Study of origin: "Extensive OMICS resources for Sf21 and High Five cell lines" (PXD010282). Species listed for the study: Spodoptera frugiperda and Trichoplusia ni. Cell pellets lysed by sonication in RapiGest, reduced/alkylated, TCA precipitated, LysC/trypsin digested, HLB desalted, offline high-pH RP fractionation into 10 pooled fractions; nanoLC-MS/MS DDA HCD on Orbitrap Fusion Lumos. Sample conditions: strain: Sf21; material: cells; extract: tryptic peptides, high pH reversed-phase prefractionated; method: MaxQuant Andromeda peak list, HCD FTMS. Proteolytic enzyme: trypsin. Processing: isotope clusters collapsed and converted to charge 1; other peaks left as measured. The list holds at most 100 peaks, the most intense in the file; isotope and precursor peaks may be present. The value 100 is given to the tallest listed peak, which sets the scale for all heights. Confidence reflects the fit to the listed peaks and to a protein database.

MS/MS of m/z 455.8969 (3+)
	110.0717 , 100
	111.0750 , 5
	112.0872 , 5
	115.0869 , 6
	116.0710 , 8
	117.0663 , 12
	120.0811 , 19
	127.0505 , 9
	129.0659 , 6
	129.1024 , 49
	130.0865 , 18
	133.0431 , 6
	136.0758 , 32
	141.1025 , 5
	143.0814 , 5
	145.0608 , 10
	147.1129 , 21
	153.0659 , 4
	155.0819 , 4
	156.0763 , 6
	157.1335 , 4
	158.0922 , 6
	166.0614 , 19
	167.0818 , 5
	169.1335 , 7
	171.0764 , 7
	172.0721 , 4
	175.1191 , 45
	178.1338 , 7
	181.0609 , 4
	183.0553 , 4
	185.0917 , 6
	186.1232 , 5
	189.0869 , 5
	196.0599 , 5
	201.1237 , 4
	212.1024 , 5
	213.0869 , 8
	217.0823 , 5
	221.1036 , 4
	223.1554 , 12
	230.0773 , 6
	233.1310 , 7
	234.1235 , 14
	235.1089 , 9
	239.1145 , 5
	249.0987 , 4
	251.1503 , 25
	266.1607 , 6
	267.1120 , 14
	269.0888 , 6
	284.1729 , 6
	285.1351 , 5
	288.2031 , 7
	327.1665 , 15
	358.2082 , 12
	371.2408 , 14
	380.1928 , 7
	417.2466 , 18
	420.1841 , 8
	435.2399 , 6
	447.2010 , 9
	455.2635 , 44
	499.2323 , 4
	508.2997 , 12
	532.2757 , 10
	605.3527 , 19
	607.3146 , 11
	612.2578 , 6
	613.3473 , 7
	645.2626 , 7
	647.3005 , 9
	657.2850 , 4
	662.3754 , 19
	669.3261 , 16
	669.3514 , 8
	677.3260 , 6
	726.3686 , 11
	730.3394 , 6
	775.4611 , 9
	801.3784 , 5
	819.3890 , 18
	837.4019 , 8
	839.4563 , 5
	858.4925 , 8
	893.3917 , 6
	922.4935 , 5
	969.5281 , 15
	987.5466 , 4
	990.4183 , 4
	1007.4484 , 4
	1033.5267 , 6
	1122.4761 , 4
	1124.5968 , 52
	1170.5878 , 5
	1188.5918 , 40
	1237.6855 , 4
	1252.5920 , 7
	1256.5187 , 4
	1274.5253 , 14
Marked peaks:
175.1191  y1 +R
288.2031  y2 +L
435.2399  y3 +M[Oxidation]
669.3514  y5 +PH
726.3686  y6 +G
839.4563  y7 +L
1252.5920  y10 +HEM[Oxidation]
251.1503  b2 +LH
380.1928  b3 +E
158.0922  y1-17
371.2408  y3-64
508.2997  y4-64
605.3527  y5-64
662.3754  y6-64
775.4611  y7-64
922.4935  y8-64
1188.5918  y10-64
223.1554  a2
110.0717  Imm-H
112.0872  Imm-R-17
111.0750  Imm-H iso1
Assignment: LHEM[Oxidation]LGPHM[Oxidation]LR
How sure: 0.99
Modified residues: oxidation on M4 and oxidation on M9
Intensity explained: 33%
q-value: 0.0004